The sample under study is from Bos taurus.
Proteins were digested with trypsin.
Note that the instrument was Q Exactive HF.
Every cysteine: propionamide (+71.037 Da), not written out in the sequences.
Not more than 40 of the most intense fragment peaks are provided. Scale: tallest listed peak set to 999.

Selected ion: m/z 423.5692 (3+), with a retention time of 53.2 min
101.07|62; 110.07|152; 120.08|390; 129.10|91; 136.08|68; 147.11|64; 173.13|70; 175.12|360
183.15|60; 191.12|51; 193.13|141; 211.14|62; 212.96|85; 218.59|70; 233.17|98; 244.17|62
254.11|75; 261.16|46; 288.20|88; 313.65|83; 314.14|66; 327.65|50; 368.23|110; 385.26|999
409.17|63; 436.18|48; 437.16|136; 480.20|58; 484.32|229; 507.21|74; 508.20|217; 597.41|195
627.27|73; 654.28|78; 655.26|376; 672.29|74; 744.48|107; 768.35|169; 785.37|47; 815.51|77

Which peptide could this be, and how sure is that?
1. QGMHAFIVPIR - very strong, 99%

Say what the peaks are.
101.07: a1
110.07: imm(H)
120.08: imm(F)
175.12: y1
183.15: int PI-CO
193.13: y3 2+
211.14: int PI
218.59: b4-H2O 2+
233.17: int FI-CO
254.11: b5-H2O 2+
261.16: int FI
288.20: y2
327.65: b6-H2O 2+
368.23: y3-NH3
385.26: y3
436.18: b4-H2O
437.16: b4-NH3
484.32: y4
507.21: b5-H2O
508.20: b5-NH3
597.41: y5
654.28: b6-H2O
655.26: b6-NH3
672.29: b6
744.48: y6
768.35: b7-NH3
785.37: b7
815.51: y7

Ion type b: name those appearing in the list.
b6 and b7.

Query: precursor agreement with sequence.
Error in ppm: -0.1 (calculated m/z 423.5693).